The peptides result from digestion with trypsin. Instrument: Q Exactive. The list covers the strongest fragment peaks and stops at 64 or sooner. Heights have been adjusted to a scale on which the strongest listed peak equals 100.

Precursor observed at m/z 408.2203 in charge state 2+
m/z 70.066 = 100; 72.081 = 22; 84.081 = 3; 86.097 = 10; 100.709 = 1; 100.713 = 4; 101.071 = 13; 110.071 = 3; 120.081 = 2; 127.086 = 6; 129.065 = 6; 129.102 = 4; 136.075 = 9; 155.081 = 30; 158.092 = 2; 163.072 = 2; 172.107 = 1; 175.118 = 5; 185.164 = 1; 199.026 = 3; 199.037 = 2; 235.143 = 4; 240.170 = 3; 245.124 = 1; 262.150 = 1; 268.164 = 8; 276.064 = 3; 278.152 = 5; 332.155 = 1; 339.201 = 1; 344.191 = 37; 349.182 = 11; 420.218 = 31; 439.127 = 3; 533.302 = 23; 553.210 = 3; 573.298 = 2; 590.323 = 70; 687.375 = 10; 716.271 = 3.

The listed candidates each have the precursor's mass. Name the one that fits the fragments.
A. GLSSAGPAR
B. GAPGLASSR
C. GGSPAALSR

B

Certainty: high, 99%
Peak annotations: 70.066 -> imm. P; 590.323 -> y6+; 344.191 -> y7++; 420.218 -> y4+; 155.081 -> int. PG; 533.302 -> y5+; 101.071 -> a2+; 349.182 -> y3+; 687.375 -> y7+; 86.097 -> imm. L/I; 268.164 -> int. PGL; 127.086 -> int. PG-CO; 129.065 -> b2+; 175.118 -> y1+; 573.298 -> y6-NH3+; 158.092 -> y1-NH3+; 332.155 -> y3-NH3+; 339.201 -> int. APGL; 262.150 -> y2+; 245.124 -> y2-NH3+